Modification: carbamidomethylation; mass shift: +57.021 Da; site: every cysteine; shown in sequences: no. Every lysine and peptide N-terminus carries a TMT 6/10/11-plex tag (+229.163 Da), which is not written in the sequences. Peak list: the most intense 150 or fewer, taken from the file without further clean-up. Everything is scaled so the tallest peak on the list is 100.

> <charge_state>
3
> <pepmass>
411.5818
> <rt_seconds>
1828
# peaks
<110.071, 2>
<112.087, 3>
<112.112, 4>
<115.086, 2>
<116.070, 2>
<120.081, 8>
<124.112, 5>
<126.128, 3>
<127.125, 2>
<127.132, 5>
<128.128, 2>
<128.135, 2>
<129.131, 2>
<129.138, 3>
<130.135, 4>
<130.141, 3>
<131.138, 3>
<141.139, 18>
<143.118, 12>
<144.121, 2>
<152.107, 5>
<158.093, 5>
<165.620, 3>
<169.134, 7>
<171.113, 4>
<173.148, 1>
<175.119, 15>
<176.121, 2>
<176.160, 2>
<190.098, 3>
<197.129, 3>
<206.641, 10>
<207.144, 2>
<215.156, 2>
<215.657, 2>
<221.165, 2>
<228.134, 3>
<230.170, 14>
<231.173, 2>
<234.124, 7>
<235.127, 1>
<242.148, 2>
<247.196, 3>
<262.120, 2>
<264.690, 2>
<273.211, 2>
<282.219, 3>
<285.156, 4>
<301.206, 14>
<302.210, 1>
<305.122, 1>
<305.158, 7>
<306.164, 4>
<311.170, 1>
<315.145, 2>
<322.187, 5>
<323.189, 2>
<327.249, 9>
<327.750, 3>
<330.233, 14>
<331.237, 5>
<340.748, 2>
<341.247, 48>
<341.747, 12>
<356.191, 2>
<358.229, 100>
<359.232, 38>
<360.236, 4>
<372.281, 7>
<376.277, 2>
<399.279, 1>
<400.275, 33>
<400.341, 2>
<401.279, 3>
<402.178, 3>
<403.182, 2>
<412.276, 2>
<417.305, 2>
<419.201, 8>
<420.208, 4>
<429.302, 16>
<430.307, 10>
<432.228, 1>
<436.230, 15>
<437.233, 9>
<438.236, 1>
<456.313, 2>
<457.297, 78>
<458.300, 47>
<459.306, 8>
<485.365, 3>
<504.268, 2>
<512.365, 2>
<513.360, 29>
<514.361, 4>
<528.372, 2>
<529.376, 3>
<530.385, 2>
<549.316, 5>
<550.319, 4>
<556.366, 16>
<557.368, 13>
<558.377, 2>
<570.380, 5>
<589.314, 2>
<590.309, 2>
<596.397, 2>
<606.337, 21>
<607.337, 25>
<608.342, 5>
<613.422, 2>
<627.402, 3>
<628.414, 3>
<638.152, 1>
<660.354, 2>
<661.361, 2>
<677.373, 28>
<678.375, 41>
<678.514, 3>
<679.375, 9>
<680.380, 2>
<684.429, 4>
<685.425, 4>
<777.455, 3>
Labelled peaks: 175.119 (y1 +R) | 322.187 (y2 +F) | 436.230 (y3 +N) | 549.316 (y4 +L) | 606.337 (y5 +G) | 677.373 (y6 +A) | 358.229 (b1 +Q) | 457.297 (b2 +V) | 556.366 (b3 +V) | 627.402 (b4 +A) | 684.429 (b5 +G) | 158.093 (y1-NH3) | 305.158 (y2-NH3) | 419.201 (y3-NH3) | 589.314 (y5-NH3) | 330.233 (a1) | 429.302 (a2) | 528.372 (a3) | 143.118 (int. VA-CO) | 171.113 (int. VA) | 228.134 (int. LN) | 234.124 (int. NF-CO) | 242.148 (int. AGL) | 262.120 (int. NF) | 285.156 (int. GLN) | 356.191 (int. AGLN) | 112.087 (immonium R-NH3) | 120.081 (immonium F) | 230.170 (intact tag) | 126.128 (reporter ion) | 127.125 (reporter ion) | 127.132 (reporter ion) | 128.128 (reporter ion) | 128.135 (reporter ion) | 129.131 (reporter ion) | 129.138 (reporter ion) | 130.135 (reporter ion) | 130.141 (reporter ion) | 131.138 (reporter ion) | 144.121 (int. VA-CO 13C) | 176.121 (y1 13C) | 231.173 (intact tag 13C) | 235.127 (int. NF-CO 13C) | 323.189 (y2 13C) | 331.237 (a1 13C) | 359.232 (b1 13C) | 360.236 (b1 13C2) | 420.208 (y3-NH3 13C) | 430.307 (a2 13C) | 437.233 (y3 13C) | 438.236 (y3 13C2) | 458.300 (b2 13C) | 459.306 (b2 13C2)
ID: QVVAGLNFR [high]
PTMs: only the fixed ones
Molecular formula: C53[13C]4H94N15[15N]O14
Calculated monoisotopic mass: 1231.7240 Da
Matched intensity: 58%
Source protein: Kininogen-1 (KNG1, P01042)
Organism: Homo sapiens

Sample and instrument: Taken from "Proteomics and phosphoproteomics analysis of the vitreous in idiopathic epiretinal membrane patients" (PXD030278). Taxon: Homo sapiens. Recorded for this sample: material: vitreous humor. Cleavage enzyme: trypsin. Run on Orbitrap Exploris 480, fragmented with HCD.